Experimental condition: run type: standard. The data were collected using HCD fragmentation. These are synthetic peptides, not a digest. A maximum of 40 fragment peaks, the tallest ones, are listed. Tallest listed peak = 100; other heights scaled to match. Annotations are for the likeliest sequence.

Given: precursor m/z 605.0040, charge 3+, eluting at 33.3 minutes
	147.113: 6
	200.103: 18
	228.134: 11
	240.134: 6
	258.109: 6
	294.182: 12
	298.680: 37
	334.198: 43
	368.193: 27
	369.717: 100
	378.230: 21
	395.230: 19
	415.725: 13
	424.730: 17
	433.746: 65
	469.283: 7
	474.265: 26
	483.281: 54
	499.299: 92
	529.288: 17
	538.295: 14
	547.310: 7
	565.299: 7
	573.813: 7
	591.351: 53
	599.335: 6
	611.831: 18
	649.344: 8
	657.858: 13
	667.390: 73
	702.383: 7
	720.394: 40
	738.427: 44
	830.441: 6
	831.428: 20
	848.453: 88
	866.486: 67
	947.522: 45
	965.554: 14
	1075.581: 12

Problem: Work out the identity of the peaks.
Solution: 147.113: y1, 294.182: y2, 395.230: y3, 591.351: y5, 720.394: y6, 848.453: y7, 424.730: y7^2, 947.522: y8, 474.265: y8^2, 1075.581: y9, 538.295: y9^2, 573.813: y10^2, 657.858: y12^2, 499.299: b5, 298.680: b6^2, 667.390: b7, 334.198: b7^2, 738.427: b8, 369.717: b8^2, 866.486: b9, 433.746: b9^2, 965.554: b10, 483.281: b10^2, 547.310: b11^2, 611.831: b12^2, 702.383: y6-H2O, 830.441: y7-H2O, 831.428: y7-NH3, 415.725: y7-H2O^2, 529.288: y9-H2O^2, 565.299: y10-NH3^2, 649.344: y12-NH3^2, 599.335: parent-NH3^3, 200.103: int(AQ), 228.134: int(QV), 240.134: int(PAA), 258.109: int(QE), 368.193: int(PAAQ)

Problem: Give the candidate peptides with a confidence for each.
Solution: RATGLPAAQVQEPVTFK (0.99)

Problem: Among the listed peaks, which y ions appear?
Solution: y1, y2, y3, y5, y6, y7, y8, y9, y10 and y12.